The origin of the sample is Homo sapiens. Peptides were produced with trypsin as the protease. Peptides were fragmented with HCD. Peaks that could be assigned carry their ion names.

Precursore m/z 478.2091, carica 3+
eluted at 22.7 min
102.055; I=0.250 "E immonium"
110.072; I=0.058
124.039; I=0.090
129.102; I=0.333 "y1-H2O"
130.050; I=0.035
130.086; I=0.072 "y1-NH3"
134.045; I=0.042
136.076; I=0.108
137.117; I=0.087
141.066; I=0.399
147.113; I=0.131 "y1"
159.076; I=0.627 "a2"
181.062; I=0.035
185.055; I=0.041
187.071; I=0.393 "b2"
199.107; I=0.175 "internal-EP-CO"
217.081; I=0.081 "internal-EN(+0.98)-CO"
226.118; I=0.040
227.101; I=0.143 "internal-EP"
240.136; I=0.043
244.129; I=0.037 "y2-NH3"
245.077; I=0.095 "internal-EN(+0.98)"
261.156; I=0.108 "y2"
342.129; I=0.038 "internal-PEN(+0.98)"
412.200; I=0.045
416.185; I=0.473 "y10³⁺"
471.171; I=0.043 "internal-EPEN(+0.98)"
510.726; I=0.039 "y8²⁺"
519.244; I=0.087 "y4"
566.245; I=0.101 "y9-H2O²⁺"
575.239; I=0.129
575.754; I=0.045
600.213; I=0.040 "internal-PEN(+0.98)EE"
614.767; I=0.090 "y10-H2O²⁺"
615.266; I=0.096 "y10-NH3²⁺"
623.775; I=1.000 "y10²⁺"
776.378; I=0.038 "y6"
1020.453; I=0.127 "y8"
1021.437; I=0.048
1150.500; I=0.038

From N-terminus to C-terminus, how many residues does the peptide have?
Length: 12 residues.

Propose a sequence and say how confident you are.
  GEPEN(+0.98)EEKEENK, confident, 99%